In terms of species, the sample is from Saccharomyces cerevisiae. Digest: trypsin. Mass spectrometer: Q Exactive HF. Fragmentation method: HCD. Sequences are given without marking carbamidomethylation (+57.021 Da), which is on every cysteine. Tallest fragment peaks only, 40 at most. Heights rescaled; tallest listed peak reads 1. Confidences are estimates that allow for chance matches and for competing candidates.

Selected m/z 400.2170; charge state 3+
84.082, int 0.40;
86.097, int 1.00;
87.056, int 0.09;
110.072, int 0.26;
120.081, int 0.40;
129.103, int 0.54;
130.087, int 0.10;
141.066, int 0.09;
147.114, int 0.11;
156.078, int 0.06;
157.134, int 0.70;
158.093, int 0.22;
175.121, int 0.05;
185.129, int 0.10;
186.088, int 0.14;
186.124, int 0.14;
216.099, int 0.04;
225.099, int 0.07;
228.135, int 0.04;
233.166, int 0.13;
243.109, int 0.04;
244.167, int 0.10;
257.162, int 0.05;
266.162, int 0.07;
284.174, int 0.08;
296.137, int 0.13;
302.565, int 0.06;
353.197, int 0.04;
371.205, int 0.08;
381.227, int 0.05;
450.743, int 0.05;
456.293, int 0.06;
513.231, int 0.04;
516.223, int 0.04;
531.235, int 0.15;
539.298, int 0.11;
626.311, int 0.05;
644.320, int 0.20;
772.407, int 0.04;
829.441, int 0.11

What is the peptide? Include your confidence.
- ALNAGKICSHK	high

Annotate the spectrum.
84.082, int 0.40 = K-NH3 immonium;
86.097, int 1.00 = L/I immonium;
87.056, int 0.09 = N immonium;
110.072, int 0.26 = H immonium;
120.081, int 0.40 = unknown;
129.103, int 0.54 = y1-H2O+;
130.087, int 0.10 = y1-NH3+;
141.066, int 0.09 = unknown;
147.114, int 0.11 = y1+;
156.078, int 0.06 = unknown;
157.134, int 0.70 = a2+;
158.093, int 0.22 = internal NA-CO;
175.121, int 0.05 = unknown;
185.129, int 0.10 = b2+;
186.088, int 0.14 = internal NA;
186.124, int 0.14 = internal GK;
216.099, int 0.04 = unknown;
225.099, int 0.07 = internal SH;
228.135, int 0.04 = internal LN;
233.166, int 0.13 = unknown;
243.109, int 0.04 = internal NAG;
244.167, int 0.10 = unknown;
257.162, int 0.05 = internal AGK;
266.162, int 0.07 = y2-H2O+;
284.174, int 0.08 = y2+;
296.137, int 0.13 = unknown;
302.565, int 0.06 = unknown;
353.197, int 0.04 = y3-H2O+;
371.205, int 0.08 = y3+;
381.227, int 0.05 = unknown;
450.743, int 0.05 = y8++;
456.293, int 0.06 = unknown;
513.231, int 0.04 = y4-H2O+;
516.223, int 0.04 = unknown;
531.235, int 0.15 = y4+;
539.298, int 0.11 = unknown;
626.311, int 0.05 = y5-H2O+;
644.320, int 0.20 = y5+;
772.407, int 0.04 = y6+;
829.441, int 0.11 = y7+

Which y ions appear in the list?
y1, y2, y3, y4, y5, y6, y7 and y8.